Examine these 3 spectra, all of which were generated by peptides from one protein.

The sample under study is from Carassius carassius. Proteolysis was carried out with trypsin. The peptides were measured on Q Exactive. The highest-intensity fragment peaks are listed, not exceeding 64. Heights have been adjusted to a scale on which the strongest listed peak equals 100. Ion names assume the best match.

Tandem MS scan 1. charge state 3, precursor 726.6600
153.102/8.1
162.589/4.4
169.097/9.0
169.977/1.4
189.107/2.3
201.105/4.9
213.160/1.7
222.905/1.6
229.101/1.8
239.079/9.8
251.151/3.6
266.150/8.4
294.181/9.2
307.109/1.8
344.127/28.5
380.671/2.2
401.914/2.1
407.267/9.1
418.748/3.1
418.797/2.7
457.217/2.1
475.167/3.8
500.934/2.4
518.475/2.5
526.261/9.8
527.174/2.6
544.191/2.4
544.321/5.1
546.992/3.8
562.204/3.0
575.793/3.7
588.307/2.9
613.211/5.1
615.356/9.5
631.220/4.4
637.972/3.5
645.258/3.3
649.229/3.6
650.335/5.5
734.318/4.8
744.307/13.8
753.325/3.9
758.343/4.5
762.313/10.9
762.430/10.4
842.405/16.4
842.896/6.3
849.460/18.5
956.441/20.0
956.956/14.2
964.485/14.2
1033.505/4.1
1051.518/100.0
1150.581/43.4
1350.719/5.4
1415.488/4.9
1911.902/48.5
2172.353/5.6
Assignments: 294.181 [y2 +FK], 407.267 [y3 +L], 544.321 [y4 +H], 615.356 [y5 +A], 762.430 [y6 +F], 849.460 [y7 +S], 964.485 [y8 +D], 1051.518 [y9 +S], 526.261 [y9^2], 1150.581 [y10 +V], 575.793 [y10^2], 1350.719 [y12 +SL], 842.405 [y15^2 +DMS], 1911.902 [y17 +PM], 956.441 [y17^2], 637.972 [y17^3], 1033.505 [y9-18], 169.097 [b2-98], 266.150 [b3-98], 239.079 [a2], 201.105 [PM-28 internal], 213.160 [LV internal], 229.101 [PM internal], 251.151 [HL internal], 344.127 [PMD internal], 475.167 [PMDM internal], 649.229 [PMDMSS internal]
Matches:
1. S[Phospho]VPMDMSSLVSDSFAHLFK, 0.99

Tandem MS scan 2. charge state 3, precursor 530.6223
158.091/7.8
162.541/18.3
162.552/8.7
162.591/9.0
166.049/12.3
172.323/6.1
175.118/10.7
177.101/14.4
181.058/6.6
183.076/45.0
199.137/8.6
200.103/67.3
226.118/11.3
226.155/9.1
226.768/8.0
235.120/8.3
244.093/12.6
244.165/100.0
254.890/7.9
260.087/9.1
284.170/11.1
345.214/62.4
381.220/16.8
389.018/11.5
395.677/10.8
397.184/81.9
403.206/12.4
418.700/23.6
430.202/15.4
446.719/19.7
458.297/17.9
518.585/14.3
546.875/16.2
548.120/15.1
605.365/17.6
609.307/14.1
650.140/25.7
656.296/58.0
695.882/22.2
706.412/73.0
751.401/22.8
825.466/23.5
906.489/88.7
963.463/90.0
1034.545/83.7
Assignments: 244.165 [y2 +PK], 345.214 [y3 +T], 458.297 [y4 +I], 605.365 [y5 +F], 706.412 [y6 +T], 906.489 [y8 +AE], 1034.545 [y9 +Q], 695.882 [y12^2 +LDK], 200.103 [b2 +AQ], 226.155 [y2-18], 751.401 [y13-17^2], 183.076 [b2-17]
Matches:
1. AQLDKQAETFITPK, 0.99

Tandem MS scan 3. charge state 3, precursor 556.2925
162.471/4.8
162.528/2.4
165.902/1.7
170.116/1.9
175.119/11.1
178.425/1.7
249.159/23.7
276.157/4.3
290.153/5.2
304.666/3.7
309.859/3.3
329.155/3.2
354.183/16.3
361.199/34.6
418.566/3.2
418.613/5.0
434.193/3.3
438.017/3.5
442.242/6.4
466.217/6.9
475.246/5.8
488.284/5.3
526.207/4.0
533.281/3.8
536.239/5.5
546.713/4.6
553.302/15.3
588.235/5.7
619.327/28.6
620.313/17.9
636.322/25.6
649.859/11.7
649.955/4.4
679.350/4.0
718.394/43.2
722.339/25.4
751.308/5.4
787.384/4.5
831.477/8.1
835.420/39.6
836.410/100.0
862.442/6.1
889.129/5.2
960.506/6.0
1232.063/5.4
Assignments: 175.119 [y1 +R], 488.284 [y4 +EAL], 619.327 [y5 +M], 718.394 [y6 +V], 831.477 [y7 +I], 442.242 [b4], 290.153 [b5^2 +H], 636.322 [b6 +G], 354.183 [b7^2 +A], 836.410 [b8 +E], 475.246 [b9^2 +I]
Matches:
1. ARVDHGAEIVMEALR, 0.99

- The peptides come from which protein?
  Microtubule-associated protein (LOC113053035, A0A6P6KM76, Carassius auratus).